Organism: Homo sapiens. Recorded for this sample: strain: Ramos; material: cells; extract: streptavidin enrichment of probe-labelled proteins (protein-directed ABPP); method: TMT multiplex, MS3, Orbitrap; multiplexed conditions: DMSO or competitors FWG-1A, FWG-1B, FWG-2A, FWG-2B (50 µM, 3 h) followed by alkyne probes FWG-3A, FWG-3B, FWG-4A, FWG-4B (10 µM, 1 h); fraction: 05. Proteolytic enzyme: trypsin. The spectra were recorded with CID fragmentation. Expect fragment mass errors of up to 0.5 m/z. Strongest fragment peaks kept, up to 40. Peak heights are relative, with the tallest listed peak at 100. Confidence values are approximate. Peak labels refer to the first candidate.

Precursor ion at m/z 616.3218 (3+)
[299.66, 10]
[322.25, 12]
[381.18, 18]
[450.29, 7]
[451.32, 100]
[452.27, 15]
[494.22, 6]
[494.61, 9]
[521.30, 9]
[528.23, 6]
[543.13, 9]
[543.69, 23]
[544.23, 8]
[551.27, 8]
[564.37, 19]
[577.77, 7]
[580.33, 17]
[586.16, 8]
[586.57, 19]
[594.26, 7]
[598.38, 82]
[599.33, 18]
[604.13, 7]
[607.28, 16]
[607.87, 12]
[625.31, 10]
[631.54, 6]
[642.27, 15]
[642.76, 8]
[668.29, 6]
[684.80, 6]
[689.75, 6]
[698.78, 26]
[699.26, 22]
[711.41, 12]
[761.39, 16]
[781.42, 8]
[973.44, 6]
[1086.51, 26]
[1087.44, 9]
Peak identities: y1 451.32, y2 598.38, y2 2+ 299.66, y3 761.39, y3 2+ 381.18, b8 973.44, b9 1086.51, b9 2+ 543.69, b10 2+ 625.31, b11 2+ 698.78, y2-H2O 580.33, b6-H2O 711.41, b11-H2O 2+ 689.75, y1 iso1 452.27, y2 iso1 599.33, b9 iso1 1087.44
Likeliest peptide: TYHEVVDEIYFK[+304.2071] (prob. 0.75)
Measured neutral mass: 1845.944 Da